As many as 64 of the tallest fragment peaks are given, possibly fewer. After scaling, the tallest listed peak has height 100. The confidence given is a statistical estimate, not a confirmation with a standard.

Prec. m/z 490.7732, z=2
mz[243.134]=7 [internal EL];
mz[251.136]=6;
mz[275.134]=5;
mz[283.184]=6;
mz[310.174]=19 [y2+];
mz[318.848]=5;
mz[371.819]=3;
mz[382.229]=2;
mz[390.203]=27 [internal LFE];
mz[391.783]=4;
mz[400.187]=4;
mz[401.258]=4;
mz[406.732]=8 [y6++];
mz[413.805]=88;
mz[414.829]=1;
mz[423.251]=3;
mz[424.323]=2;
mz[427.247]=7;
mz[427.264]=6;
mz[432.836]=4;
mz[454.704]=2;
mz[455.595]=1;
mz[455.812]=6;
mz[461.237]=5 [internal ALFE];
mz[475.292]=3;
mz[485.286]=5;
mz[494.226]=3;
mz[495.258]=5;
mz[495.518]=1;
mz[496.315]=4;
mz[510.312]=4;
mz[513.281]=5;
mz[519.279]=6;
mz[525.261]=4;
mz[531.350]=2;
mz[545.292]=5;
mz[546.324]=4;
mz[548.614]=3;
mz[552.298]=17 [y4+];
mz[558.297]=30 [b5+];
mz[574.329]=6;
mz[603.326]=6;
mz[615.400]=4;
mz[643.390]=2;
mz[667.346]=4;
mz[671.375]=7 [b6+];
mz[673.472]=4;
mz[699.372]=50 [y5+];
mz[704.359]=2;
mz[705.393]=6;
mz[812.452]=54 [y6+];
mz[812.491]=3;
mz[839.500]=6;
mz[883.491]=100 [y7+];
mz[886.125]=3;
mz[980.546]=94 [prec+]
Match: PALFELYK
Probability: 99%
Modifications: none
Chemical formula: C49H73N9O12
Theoretical neutral mass: 979.5379 Da
Precursor error: -6.1 ppm
Matched intensity: 62%
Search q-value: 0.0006
Protein's organism: Caulobacter vibrioides
Precursor neutral mass: 979.532 Da

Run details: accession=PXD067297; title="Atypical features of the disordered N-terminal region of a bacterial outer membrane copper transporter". The origin of the sample is Caulobacter vibrioides NA1000. Sample conditions: strain: NA1000; medium: PYE. Peptides were generated by digestion with trypsin. Data were collected on timsTOF Pro.